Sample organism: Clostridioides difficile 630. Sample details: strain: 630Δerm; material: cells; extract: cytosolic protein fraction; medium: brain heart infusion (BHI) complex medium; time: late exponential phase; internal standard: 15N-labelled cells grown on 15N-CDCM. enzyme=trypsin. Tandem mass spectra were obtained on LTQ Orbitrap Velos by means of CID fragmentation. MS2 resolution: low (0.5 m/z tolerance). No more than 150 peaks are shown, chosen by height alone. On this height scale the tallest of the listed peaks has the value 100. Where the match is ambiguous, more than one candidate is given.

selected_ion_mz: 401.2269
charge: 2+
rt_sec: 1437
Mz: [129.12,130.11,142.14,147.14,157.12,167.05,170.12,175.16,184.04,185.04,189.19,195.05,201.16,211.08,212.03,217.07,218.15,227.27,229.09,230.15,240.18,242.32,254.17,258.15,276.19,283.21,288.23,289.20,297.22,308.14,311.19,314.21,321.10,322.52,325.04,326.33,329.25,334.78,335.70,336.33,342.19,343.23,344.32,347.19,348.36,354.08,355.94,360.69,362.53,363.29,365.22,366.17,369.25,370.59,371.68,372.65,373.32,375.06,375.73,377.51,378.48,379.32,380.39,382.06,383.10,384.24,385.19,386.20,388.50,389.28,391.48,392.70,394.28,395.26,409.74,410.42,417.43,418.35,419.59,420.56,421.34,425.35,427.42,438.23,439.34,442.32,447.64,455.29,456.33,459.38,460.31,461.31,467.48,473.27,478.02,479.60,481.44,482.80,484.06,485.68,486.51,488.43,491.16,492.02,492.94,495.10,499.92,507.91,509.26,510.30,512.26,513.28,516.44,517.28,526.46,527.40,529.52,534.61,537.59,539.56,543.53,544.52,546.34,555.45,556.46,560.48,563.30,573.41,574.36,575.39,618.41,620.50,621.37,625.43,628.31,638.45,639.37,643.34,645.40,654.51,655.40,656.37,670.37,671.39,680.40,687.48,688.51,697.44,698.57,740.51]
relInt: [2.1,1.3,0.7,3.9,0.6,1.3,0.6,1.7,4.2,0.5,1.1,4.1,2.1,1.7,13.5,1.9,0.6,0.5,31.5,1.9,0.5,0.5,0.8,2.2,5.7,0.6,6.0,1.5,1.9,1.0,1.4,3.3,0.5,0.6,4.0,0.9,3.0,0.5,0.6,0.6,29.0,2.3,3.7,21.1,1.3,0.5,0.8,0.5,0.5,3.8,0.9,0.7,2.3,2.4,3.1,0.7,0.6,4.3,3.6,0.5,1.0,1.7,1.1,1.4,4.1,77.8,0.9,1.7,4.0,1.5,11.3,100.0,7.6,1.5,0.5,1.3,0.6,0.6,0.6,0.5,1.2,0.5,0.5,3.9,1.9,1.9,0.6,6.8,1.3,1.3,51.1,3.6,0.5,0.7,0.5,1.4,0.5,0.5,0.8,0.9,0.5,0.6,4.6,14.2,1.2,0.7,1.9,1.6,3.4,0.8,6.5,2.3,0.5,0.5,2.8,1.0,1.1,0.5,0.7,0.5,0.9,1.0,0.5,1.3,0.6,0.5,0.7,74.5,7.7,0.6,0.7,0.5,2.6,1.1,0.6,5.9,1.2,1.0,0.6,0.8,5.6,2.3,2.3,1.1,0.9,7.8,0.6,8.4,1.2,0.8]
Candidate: NNILAEK (confident)
Formula: C34H60N10O12 | Mass error: +0.0 ppm | Matched intensity: 58% | Bonds covered: 6 of 6 | Residues the ladder does not order: none
Marked peaks:
y1-H2O: 129.12
y1: 147.14
a2: 201.16
b2-NH3: 212.03
b2: 229.09
y2-H2O: 258.15
y2: 276.19
a3: 314.21
y3-H2O: 329.25
b3: 342.19
y3: 347.19
p-H2O++: 392.70
b4-NH3: 438.23
b4: 455.29
b4 M+1: 456.33
y4: 460.31
y4 M+1: 461.31
b5-NH3: 509.26
b5-NH3 M+1: 510.30
b5: 526.46
b5 M+1: 527.40
y5: 573.41
y5 M+1: 574.36
b6: 655.40
b6 M+1: 656.37
y6-NH3: 670.37
y6-NH3 M+1: 671.39
y6: 687.48
y6 M+1: 688.51